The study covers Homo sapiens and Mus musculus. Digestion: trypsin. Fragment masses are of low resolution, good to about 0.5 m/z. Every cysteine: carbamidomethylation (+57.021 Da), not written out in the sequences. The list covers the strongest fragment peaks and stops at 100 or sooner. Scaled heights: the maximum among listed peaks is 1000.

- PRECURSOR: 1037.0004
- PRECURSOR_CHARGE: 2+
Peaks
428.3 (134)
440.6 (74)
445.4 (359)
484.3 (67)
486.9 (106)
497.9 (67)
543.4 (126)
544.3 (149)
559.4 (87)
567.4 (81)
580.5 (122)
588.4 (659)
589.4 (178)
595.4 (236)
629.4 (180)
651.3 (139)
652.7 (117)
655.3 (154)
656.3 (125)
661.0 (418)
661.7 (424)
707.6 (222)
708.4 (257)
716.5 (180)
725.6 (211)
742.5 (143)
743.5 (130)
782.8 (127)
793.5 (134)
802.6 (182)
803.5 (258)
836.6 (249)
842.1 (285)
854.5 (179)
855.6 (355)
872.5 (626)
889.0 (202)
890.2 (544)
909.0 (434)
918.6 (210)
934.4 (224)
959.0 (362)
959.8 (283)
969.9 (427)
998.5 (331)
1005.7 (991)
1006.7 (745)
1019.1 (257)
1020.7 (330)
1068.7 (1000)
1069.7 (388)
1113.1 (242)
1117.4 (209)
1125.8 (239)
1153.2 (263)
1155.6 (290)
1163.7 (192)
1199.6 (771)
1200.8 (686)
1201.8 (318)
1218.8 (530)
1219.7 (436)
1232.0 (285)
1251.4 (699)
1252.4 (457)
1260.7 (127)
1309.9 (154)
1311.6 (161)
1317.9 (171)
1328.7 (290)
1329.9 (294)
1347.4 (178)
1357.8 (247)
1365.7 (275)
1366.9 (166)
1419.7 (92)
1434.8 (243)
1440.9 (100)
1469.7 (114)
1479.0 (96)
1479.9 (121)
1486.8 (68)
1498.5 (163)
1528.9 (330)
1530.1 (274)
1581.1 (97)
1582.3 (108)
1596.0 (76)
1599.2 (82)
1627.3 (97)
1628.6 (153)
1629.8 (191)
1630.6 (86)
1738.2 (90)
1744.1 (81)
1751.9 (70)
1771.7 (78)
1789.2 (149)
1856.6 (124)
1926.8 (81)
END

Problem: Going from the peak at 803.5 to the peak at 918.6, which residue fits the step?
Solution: A difference of 115.1 is observed; it matches aspartate (D), residue mass 115.0.

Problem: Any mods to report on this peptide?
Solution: Yes. The peptide carries the following: carbamylation on the N-terminus.

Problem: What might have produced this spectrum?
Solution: [Carbamyl]-ICDYLFNVSDSSALNLAK (0.90)

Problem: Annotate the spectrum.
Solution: 445.4: y4+; 629.4: y6+ +AL; 716.5: y7+ +S; 803.5: y8+ +S; 918.6: y9+ +D; 1005.7: y10+ +S; 1218.8: y12+ +NV; 1365.7: y13+ +F; 1479.0: y14+ +L; 959.0: y17++ +CDY; 595.4: b4+; 708.4: b5+ +L; 855.6: b6+ +F; 1068.7: b8+ +NV; 1155.6: b9+ +S; 1357.8: b11+ +DS; 567.4: a4+; 1006.7: y10+ isotope; 1069.7: b8+ isotope; 1219.7: y12+ isotope; 1366.9: y13+ isotope

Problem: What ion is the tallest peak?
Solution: Ion b8+ is the peak at m/z 1068.7: the first 8 residues (ICDYLFNV), charge 1+.

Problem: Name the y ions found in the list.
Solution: y4, y6, y7, y8, y9, y10, y12, y13, y14 and y17.

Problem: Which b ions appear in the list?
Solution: b4, b5, b6, b8, b9 and b11.